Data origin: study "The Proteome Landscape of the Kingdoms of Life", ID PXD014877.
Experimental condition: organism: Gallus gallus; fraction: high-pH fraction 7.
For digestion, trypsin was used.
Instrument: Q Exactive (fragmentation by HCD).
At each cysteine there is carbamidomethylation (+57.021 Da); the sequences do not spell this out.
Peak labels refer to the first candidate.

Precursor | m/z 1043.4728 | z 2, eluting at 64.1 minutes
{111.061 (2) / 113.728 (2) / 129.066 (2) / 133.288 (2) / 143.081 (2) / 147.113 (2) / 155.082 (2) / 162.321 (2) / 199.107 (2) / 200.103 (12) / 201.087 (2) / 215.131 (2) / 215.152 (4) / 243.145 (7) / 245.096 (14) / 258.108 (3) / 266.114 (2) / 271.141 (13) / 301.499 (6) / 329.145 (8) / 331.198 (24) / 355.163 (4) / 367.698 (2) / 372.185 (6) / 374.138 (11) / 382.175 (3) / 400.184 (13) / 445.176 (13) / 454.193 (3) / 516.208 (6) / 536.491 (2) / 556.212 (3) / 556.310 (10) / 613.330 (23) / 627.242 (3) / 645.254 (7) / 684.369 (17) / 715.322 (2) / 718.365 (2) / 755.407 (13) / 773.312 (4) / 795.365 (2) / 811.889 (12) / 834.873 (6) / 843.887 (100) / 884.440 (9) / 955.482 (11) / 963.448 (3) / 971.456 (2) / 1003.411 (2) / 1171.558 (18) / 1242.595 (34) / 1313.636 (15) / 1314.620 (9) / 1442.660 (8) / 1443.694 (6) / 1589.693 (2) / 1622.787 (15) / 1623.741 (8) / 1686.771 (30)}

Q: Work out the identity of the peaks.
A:
- y1, 147.113
- y3, 331.198
- y5, 556.310
- y6, 613.330
- y7, 684.369
- y8, 755.407
- y9, 884.440
- y10, 955.482
- y12, 1171.558
- y13, 1242.595
- y14, 1313.636
- y15, 1442.660
- y16, 1589.693
- y16++, 795.365
- y17, 1686.771
- y17++, 843.887
- b2, 143.081
- b3, 200.103
- b4, 271.141
- b5, 400.184
- b8, 773.312
- y17-CH4SO++, 811.889
- y17-H2O++, 834.873
- b5-H2O, 382.175
- a4, 243.145
- a5, 372.185
- internal-AG, 129.066
- internal-GP, 155.082
- internal-AE, 201.087
- internal-PM[Oxidation], 245.096
- internal-GAE, 258.108
- internal-AGAE, 329.145
- internal-GAEP, 355.163
- internal-EPM[Oxidation], 374.138
- internal-AEPM[Oxidation], 445.176
- internal-PM[Oxidation]EAA, 516.208
- internal-PM[Oxidation]EAAE, 645.254

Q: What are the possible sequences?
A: AAGAEPM[Oxidation]EAAESAEAAGPQPSK [99%]

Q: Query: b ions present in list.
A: b2, b3, b4, b5 and b8.

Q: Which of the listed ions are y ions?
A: y1, y3, y5, y6, y7, y8, y9, y10, y12, y13, y14, y15, y16 and y17.

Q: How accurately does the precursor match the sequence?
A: -0.5 ppm, based on a calculated m/z of 1043.4733.